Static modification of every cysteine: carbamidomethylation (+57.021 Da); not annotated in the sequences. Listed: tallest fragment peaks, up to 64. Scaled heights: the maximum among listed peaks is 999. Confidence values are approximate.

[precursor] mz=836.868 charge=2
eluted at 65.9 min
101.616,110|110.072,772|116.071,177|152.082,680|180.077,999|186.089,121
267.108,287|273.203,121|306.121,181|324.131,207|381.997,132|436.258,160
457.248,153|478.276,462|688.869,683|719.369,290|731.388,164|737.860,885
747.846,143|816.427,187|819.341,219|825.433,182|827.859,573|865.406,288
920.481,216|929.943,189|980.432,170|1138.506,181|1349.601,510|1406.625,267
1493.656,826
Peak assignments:
imm H 110.072
a1 152.082
b1 180.077
int. AN 186.089
b2 267.108
b3-H2O 306.121
b3 324.131
y4 478.276
precursor-H2O++ 827.859
y8 865.406
y9 980.432
y11 1138.506
y13 1349.601
y14 1406.625
y15 1493.656
What it could be:
* [+42.0106]-HSGPNSADSANDGFVR: probable, 90%
Formula: C68H101N23O27 | Intensity explained: 62% | Bonds covered: 7 of 15 | Protein's organism: Homo sapiens | Precursor neutral mass: 1671.721 Da | Residues whose order the peaks leave open: P4-N5, S6-A7, S9-D12, G13-R16

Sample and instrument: The sample comes from Homo sapiens. The sample: material: cultured cells; method: SILAC triplex (light, medium, heavy), Q Exactive HCD DDA; mixed cell types: embryonic stem cells, embryonic stem cell-derived MSC, bone marrow-derived MSC; extract: nuclear protein fraction; fraction: 3. The digest was prepared with trypsin. Fragmentation mode: HCD.